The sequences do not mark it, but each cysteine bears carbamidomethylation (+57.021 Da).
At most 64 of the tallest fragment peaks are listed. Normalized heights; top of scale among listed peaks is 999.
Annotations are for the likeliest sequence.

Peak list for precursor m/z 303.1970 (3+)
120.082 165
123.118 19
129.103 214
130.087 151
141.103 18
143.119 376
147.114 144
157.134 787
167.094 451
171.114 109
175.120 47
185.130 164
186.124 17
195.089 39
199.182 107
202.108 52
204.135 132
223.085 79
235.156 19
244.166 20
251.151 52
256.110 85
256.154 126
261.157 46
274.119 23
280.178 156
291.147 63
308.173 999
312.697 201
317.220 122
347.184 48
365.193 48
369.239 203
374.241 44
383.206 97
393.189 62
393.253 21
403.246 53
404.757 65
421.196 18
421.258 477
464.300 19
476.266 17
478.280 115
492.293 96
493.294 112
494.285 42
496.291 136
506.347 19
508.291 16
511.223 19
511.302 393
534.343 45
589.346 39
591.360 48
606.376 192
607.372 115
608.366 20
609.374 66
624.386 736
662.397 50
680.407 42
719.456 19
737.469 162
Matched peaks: y_1 = 147.114; y_2 = 204.135; y_3 = 317.220; y_4 = 374.241; y_5 2+ = 244.166; y_6 = 624.386; y_6 2+ = 312.697; y_7 = 737.469; y_7 2+ = 369.239; b_2 = 171.114; b_4 = 421.258; b_5 = 534.343; b_6 = 591.360; y_1-H2O = 129.103; y_1-NH3 = 130.087; y_2-H2O = 186.124; b_4-H2O = 403.246; a_2 = 143.119; a_5 = 506.347; internal-HIG = 308.173
What it could be:
1. GLIHIGLGK, 99%
Mass error: +4.5 ppm; Share of listed intensity explained: 49%; Backbone bonds with an ion: 7 of 8; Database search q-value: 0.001; Stretches of unproven order: G1-L2

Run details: Origin (species): Arabidopsis thaliana. Sample conditions: strain: Col-0; genotype: wild type; material: seedlings (cotyledons); treatment: lincomycin; time: 6 days after sowing; extract: soluble protein fraction. The protease used was trypsin. The data come from Q Exactive.